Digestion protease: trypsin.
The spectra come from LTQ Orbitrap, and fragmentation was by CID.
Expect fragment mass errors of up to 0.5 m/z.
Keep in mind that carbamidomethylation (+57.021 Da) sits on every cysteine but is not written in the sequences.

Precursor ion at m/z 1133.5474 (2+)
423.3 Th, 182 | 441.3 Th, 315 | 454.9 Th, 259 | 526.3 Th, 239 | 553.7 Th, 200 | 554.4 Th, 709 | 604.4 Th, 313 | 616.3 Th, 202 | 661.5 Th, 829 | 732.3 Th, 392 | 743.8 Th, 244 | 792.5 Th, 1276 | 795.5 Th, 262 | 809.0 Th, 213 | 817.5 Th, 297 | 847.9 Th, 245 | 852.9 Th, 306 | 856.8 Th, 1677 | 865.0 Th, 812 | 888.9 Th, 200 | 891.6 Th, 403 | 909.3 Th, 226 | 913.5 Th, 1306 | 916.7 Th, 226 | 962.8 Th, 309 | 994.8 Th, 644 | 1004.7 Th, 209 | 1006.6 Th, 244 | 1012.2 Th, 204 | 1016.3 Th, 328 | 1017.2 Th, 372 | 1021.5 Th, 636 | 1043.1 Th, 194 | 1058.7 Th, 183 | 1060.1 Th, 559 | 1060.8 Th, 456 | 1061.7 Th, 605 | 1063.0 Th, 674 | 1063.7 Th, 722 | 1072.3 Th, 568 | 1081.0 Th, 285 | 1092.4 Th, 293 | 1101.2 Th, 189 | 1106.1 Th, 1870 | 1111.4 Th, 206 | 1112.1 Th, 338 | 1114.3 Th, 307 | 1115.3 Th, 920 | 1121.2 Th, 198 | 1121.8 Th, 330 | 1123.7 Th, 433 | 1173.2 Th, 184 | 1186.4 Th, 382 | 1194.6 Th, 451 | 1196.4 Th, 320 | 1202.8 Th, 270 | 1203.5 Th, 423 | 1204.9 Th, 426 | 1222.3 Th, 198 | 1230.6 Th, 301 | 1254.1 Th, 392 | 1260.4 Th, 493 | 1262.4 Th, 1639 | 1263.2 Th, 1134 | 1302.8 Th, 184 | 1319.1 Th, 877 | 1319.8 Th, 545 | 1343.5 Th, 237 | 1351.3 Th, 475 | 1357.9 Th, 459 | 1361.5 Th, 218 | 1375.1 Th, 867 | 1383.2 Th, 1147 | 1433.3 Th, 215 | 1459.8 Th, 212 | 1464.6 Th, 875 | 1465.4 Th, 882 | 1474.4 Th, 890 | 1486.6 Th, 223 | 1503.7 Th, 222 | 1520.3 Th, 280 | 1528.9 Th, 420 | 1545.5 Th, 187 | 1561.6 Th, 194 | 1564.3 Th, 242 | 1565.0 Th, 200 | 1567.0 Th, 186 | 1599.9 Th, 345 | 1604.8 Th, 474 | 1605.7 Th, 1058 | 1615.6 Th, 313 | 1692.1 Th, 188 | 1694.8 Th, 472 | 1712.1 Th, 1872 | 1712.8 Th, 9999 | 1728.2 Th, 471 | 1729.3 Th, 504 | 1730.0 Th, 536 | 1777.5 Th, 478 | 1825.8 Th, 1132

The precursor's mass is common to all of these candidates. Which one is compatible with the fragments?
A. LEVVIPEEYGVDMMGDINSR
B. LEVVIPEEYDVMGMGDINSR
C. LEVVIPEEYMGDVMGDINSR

(C)

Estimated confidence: very strong, 99%
Peak assignments: {"y5": 604.4, "y6 +G": 661.5, "y7 +M": 792.5, "y9 +DV": 1006.6, "y11 +MG": 1194.6, "y13 +EY": 1486.6, "y14 +E": 1615.6, "y15 +P": 1712.8, "y15²⁺": 856.8, "y16 +I": 1825.8, "y16²⁺": 913.5, "b4": 441.3, "b5 +I": 554.4, "b10": 1203.5, "b14": 1605.7, "y15-H2O": 1694.8, "b4-H2O": 423.3, "a5": 526.3}